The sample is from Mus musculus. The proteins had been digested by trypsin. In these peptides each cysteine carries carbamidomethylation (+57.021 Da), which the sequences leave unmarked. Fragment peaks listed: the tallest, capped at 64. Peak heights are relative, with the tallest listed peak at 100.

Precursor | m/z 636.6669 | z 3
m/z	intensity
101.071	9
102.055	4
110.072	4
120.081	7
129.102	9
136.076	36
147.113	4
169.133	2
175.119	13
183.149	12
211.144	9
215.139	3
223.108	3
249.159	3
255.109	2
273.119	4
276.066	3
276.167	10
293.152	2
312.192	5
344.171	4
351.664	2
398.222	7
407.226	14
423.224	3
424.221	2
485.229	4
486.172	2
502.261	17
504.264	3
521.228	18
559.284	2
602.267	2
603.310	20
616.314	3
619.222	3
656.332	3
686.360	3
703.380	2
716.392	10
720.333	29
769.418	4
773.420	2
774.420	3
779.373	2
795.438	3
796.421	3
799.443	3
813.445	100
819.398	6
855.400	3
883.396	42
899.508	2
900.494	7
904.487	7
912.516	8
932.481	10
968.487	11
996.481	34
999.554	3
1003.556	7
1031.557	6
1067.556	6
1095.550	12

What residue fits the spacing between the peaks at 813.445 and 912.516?
Gap: 99.071 | Match: valine (V) | Residue mass: 99.068

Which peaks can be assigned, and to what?
m/z 102.06: imm. E
m/z 136.08: imm. Y
m/z 175.12: y1
m/z 183.15: int. PL-CO
m/z 211.14: int. PL
m/z 215.14: int. LT
m/z 276.17: y2
m/z 293.15: y5-H2O++
m/z 312.19: int. PLT
m/z 351.66: b6-H2O++
m/z 398.22: y7-H2O++
m/z 407.23: y7++
m/z 502.26: y4
m/z 504.26: b4
m/z 603.31: y5
m/z 656.33: b6-CH4SO
m/z 716.39: y6
m/z 720.33: b6
m/z 795.44: y7-H2O
m/z 796.42: y7-NH3
m/z 813.45: y7
m/z 819.40: b7-CH4SO
m/z 855.40: a7
m/z 883.40: b7
m/z 912.52: y8
m/z 932.48: b8-CH4SO
m/z 968.49: a8
m/z 996.48: b8
m/z 1031.56: b9-CH4SO
m/z 1067.56: a9
m/z 1095.55: b9

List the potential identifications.
RSM(ox)LSEYIVPLTPETR
Estimated confidence: 99%

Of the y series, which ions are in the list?
y1, y2, y4, y5, y6, y7 and y8.